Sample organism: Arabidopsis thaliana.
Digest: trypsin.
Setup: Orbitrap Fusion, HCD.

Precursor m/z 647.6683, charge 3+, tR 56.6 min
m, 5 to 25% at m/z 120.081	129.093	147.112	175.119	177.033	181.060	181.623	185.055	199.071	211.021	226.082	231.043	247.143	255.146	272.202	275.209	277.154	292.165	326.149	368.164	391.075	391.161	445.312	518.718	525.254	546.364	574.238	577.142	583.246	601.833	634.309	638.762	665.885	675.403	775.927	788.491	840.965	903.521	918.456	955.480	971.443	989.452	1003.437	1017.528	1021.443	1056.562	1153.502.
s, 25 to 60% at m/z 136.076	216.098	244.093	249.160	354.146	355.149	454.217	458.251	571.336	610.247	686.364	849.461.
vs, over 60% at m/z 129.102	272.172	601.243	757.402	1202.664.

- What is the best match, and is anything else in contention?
  NEFGYKPTTDLETGLKK [confident]

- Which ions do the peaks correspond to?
  y11 at 1202.664, y1-H2O at 129.102, y15(2+) at 849.461, b2 at 244.093, a2 at 216.098, immonium Y at 136.076, y14(2+) at 775.927, y5 at 546.364, y6 at 675.403, b2-H2O at 226.082, immonium F at 120.081, y12(2+) at 665.885, y8 at 903.521, b3 at 391.161, y7 at 788.491, y4 at 445.312, y2 at 275.209, y11(2+) at 601.833, y1 at 147.112, b10 at 1153.502, int. FGY at 368.164

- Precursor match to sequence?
  The mass error is -3.1 ppm, as the calculated m/z is 647.6703.

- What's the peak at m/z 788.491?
  The ion observed at m/z 788.491 is y7. It represents the last 7 residues (LETGLKK), charge 1+.

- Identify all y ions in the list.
  y1, y2, y4, y5, y6, y7, y8, y11, y12, y14 and y15.

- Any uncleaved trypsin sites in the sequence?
  Uncut after K16; total 1.